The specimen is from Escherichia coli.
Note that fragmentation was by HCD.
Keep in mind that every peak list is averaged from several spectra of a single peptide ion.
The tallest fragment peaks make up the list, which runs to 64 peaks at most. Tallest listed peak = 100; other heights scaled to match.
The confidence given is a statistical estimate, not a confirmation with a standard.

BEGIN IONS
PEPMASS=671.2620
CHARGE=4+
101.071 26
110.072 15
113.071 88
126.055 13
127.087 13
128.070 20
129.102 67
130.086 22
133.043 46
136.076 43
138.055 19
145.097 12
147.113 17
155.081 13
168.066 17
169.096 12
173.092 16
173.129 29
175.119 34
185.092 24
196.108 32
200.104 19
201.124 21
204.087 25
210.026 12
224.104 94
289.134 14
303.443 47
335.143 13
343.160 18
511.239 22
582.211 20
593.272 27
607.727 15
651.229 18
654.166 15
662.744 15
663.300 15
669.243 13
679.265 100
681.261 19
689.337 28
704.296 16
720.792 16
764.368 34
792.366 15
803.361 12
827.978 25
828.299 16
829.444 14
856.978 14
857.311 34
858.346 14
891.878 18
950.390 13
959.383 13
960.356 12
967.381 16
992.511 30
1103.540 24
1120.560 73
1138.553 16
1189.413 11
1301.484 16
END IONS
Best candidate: ISSC(+57.02)C(+57.02)RPSC(+57.02)C(+57.02)ISSC(+57.02)C(+57.02)KPSC(+57.02)C(+57.02)R
Confidence: 90%
Next best: none found
Intensity explained: 28%
Cleavages seen: 9 of 20
Order taken from the database: S3-I11, S13-C14, C15-K16, S18-C19
Identified fragments:
679.265	y5+
133.043	imm. C(cam)
175.119	y1+
857.311	y20+++ isotope
173.129	a2+
827.978	y19+++
201.124	b2+
582.211	y4+
651.229	y10++
967.381	y7+
1301.484	y10+
828.299	y19+++ isotope
607.727	y9++
856.978	y20+++
858.346	b14++
335.143	y2+
1189.413	y18-NH3++